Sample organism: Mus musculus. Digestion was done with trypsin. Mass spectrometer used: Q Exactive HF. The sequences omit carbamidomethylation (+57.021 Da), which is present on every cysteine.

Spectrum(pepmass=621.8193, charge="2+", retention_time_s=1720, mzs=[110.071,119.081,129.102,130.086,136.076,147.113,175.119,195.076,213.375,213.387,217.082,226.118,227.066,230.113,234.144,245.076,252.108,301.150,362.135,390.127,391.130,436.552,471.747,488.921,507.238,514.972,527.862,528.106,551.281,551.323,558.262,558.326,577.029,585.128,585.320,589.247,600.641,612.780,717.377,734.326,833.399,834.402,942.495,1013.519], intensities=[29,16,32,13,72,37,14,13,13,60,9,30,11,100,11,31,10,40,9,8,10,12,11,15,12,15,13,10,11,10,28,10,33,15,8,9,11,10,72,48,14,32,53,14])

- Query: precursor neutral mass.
  Multiplying (m/z − 1.00728) by 2 gives a neutral mass of 1241.624 Da.

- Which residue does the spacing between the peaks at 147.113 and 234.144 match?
  gap=87.031; residue=serine (S); residue mass=87.032

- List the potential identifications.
  TQAPQPLGTDSK (confident)

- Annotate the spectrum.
  230.113 is b2; 717.377 is y7; 942.495 is y9; 301.150 is b3; 147.113 is y1; 129.102 is y1-H2O; 1013.519 is y10; 130.086 is y1-NH3; 507.238 is y5; 234.144 is y2; 471.747 is y9 2+

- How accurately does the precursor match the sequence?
  Error in ppm: -0.9 (calculated m/z 621.8199).

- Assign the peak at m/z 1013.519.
  Peak at m/z 1013.519, assigned y10: the last 10 residues (APQPLGTDSK), charge 1+.

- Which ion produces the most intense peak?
  The peak at m/z 230.113 comes from b2, that is, the first 2 residues (TQ), charge 1+.

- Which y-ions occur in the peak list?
  y1, y2, y5, y7, y9 and y10.